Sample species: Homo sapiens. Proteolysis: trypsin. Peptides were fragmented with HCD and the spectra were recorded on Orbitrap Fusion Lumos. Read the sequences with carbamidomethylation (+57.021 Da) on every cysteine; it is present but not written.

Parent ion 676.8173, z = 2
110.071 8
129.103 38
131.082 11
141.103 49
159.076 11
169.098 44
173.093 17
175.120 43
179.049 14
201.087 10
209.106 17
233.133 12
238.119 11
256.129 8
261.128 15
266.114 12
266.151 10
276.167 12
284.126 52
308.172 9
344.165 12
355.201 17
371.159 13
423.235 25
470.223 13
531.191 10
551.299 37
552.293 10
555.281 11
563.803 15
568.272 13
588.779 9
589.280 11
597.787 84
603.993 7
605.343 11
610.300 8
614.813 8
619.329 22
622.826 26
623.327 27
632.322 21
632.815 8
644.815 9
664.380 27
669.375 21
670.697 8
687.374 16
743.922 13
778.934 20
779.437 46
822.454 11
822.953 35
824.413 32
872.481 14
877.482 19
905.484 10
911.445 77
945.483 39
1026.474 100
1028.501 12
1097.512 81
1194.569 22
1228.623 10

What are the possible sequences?
1. ASPADSCIQFTR (99%)

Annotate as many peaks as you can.
- a2, 131.082
- int(PA-28), 141.103
- b2, 159.076
- int(PA), 169.098
- y1, 175.120
- b3-18, 238.119
- b3, 256.129
- y2, 276.167
- int(PAD), 284.126
- int(SPAD), 371.159
- y3, 423.235
- int(PADSC), 531.191
- y4, 551.299
- y10-18(2+), 588.779
- y10-17(2+), 589.280
- y10(2+), 597.787
- y5, 664.380
- y6, 824.413
- y7, 911.445
- y8, 1026.474
- y9, 1097.512
- y10, 1194.569

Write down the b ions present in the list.
b2 and b3.